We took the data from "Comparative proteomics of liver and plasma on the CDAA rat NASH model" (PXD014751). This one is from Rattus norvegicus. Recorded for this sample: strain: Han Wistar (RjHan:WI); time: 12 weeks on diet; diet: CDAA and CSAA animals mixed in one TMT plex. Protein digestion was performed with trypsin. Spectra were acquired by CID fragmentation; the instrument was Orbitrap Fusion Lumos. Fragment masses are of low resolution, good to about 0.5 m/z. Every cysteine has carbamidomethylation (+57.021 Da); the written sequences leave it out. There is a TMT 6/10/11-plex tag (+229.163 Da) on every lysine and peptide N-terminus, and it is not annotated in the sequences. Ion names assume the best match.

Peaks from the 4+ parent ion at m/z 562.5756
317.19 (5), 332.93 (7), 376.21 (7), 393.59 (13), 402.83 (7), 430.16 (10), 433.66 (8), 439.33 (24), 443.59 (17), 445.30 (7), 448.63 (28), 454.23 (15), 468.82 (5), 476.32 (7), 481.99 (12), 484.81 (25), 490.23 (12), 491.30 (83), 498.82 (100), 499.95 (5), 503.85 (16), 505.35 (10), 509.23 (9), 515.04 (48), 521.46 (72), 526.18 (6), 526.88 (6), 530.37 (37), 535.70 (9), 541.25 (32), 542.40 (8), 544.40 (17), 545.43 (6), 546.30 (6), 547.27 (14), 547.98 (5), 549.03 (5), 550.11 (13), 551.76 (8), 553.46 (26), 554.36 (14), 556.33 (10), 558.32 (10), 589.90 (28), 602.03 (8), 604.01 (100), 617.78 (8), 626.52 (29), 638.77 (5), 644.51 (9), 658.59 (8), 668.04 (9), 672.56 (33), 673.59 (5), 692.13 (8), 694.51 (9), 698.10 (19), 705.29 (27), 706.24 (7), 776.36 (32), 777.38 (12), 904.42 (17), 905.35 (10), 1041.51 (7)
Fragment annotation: 317.19 -> y3 +AAR | 445.30 -> y4 +Q | 558.32 -> y5 +L | 705.29 -> y6 +F | 776.36 -> y7 +A | 904.42 -> y8 +Q | 1041.51 -> y9 +H | 521.46 -> y9++ | 430.16 -> b4++ | 498.82 -> b5++ +H | 547.27 -> b6++ +P | 604.01 -> b7++ +L | 672.56 -> b8++ +H | 491.30 -> b9+++ +Q | 515.04 -> b10+++ +A | 541.25 -> y5-NH3 | 626.52 -> y11++ or b2-H2O | 644.51 -> b2 or b13+++ | 542.40 -> y5-NH3 M+1 | 706.24 -> y6 M+1 | 777.38 -> y7 M+1 | 905.35 -> y8 M+1
Top hit: GKTNHPLHQAFLQAAR
Estimated probability: 99%
Modified residues: only the fixed ones | Elemental formula: C95[13C]8H165N29[15N]2O25 | Calculated mass: 2246.2802 Da | Error: -3.1 ppm | Explained intensity: 57% | Backbone bonds with an ion: 10 of 15 | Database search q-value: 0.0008